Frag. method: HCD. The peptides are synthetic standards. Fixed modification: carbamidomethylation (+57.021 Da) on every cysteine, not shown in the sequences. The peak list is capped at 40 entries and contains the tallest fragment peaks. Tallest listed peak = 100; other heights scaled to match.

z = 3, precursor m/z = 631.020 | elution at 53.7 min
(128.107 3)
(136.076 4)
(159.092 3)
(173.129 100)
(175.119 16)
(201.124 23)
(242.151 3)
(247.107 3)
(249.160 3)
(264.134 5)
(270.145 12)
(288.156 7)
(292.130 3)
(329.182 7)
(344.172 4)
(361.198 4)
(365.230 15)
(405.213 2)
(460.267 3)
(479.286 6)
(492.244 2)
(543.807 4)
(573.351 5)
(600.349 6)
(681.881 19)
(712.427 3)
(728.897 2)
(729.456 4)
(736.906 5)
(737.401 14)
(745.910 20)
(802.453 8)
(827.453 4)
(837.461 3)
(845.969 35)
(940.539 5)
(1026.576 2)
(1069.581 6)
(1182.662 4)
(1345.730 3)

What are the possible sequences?
SLSIQYLELDRLVWR
Confidence: 0.99
Also possible: nothing close

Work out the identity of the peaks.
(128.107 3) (?)
(136.076 4) (Imm-Y)
(159.092 3) (Imm-W)
(173.129 100) (a2)
(175.119 16) (y1)
(201.124 23) (b2)
(242.151 3) (int(IQ))
(247.107 3) (?)
(249.160 3) (?)
(264.134 5) (int(QY-28))
(270.145 12) (b3-18)
(288.156 7) (b3)
(292.130 3) (int(QY))
(329.182 7) (int(SIQ))
(344.172 4) (y2-17)
(361.198 4) (y2)
(365.230 15) (y5^2)
(405.213 2) (int(IQY))
(460.267 3) (y3)
(479.286 6) (y7^2)
(492.244 2) (int(SIQY))
(543.807 4) (y8^2)
(573.351 5) (y4)
(600.349 6) (y9^2)
(681.881 19) (y10^2)
(712.427 3) (y5-17)
(728.897 2) (?)
(729.456 4) (y5)
(736.906 5) (y11-18^2)
(737.401 14) (y11-17^2)
(745.910 20) (y11^2)
(802.453 8) (y12^2)
(827.453 4) (y6-17)
(837.461 3) (y13-17^2)
(845.969 35) (y13^2)
(940.539 5) (y7-17)
(1026.576 2) (?)
(1069.581 6) (y8-17)
(1182.662 4) (y9-17)
(1345.730 3) (y10-17)

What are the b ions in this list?
b2 and b3.

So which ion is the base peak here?
m/z 173.129, ion a2, the first 2 residues (SL), charge 1+, minus CO.

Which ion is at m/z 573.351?
At m/z 573.351: y4, corresponding to the last 4 residues (LVWR), charge 1+.